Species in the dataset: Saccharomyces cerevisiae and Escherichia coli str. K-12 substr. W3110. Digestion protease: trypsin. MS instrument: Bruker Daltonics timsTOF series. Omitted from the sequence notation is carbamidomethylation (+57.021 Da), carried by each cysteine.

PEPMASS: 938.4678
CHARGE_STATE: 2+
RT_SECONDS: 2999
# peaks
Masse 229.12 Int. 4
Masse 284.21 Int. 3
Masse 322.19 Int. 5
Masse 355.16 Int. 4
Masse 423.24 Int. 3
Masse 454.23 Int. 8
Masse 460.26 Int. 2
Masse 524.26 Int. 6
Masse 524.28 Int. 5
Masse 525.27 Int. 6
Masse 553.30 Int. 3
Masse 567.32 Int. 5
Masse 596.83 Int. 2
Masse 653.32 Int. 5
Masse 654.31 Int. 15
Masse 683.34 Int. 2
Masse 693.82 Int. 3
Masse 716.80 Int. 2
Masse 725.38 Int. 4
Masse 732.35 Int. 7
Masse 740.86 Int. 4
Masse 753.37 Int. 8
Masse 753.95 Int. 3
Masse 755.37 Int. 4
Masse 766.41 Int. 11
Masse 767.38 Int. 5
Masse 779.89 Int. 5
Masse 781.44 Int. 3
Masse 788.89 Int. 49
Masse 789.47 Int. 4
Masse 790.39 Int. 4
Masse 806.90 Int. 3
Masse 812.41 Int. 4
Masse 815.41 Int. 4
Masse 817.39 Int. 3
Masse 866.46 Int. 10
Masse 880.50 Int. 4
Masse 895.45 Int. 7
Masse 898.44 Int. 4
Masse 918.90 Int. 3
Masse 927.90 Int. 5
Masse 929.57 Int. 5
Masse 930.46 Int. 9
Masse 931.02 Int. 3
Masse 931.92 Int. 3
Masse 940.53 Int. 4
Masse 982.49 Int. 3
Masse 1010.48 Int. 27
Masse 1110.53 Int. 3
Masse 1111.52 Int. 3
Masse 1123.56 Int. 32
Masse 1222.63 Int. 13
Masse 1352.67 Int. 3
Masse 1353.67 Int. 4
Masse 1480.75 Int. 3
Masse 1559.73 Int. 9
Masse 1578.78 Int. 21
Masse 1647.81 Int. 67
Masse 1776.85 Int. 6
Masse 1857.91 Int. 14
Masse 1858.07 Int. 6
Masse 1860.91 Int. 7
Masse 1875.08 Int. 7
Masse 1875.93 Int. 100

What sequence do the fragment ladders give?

The precursor's neutral mass is 1874.921 Da, given m/z 938.4678 and charge 2+.

y series, C-terminal residue first, counted from water plus a proton (19.018):
y2 322.19: +303.17 = a gap that fits F + R (order open)
y3 423.24: +101.05 = T
y4 524.28: +101.04 = T
y5 653.32: +129.04 = E
y6 766.41: +113.09 = L/I
y7 895.45: +129.04 = E
y8 1010.48: +115.03 = D
y9 1123.56: +113.08 = L/I
y10 1222.63: +99.07 = V
y(n) 1647.81: +425.18 = a gap that this step does not resolve
y(n) 1776.85: +129.04 = E
Step from the final y ion to the whole peptide (MH+): 99.08 = V

b series read N-terminus first; origin at a proton (1.007):
b2 229.12: +228.11 = a gap that fits D + L/I, or E + V, or M + P (order open)
b(n) 525.27: +296.15 = a gap that this step does not resolve
b(n) 654.31: +129.04 = E
b(n) 753.37: +99.06 = V
b(n) 866.46: +113.09 = L/I
b(n) 1110.53: +244.07 = a gap that fits D + E, or M(+15.99) + P (order open)
b(n) 1352.67: +242.14 = a gap that fits E + L/I, or K + N (order open)

These singly charged ions give only part of the sequence: VE[gap 296.15]EVLDELETT[gap 303.17]. L = Leu or Ile.

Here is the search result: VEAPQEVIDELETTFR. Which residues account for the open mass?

- APQ: calculated 296.148, observed 296.15
- FR: calculated 303.170, observed 303.17
Whole peptide: calculated 1874.926 Da, measured 1874.921.

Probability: 99%
Interpreted peaks:
b2	229.12
y2	322.19
y3	423.24
PQEV internal	454.23
y4	524.28
b5	525.27
y5	653.32
b6	654.31
a7	725.38
b7	753.37
y6	766.41
y13-H2O++	779.89
y13++	788.89
y14-H2O++	815.41
b8	866.46
y7	895.45
y8	1010.48
b10	1110.53
y9	1123.56
y10	1222.63
b12	1352.67
b12 M+1	1353.67
y13-NH3	1559.73
y14	1647.81
y15	1776.85
prec	1875.93